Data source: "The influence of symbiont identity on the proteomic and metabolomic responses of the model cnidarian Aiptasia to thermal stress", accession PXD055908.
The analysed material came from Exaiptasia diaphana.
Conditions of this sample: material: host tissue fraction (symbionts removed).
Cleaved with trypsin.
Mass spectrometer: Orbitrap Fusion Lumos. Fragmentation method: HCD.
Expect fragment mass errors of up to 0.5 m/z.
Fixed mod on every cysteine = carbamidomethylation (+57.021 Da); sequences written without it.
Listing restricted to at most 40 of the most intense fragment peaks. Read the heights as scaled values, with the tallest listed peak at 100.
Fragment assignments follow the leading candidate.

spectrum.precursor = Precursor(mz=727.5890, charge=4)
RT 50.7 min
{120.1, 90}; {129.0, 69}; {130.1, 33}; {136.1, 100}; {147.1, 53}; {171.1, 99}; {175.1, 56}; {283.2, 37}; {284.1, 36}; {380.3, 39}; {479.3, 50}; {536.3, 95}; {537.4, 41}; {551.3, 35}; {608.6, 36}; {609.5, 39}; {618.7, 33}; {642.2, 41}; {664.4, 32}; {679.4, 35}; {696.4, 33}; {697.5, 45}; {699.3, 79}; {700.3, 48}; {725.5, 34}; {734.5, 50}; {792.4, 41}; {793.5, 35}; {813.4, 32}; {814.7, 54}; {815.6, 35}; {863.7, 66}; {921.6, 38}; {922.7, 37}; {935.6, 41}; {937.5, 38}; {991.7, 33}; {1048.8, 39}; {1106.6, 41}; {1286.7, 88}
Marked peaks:
y1: 147.1
y5: 536.3
y6: 699.3
y16(2+): 921.6
b3: 380.3
b6: 679.4
b8: 937.5
b16(2+): 935.6
b18(2+): 1048.8
y4 or b4: 479.3
immonium F: 120.1
immonium Y: 136.1
y5 M+1: 537.4
Peptide candidates: {"ELHVAEEEEGENIKFDPELYGACTK": "90%"}
Monoisotopic mass: 2906.3280 Da
Mass error: -0.4 ppm
Explained intensity: 38%
Bond coverage: 9 of 24
Protein's organism: Exaiptasia diaphana
Stretches of unproven order: E1-H3, V4-E6, G10-D16, P17-E18, G21-T24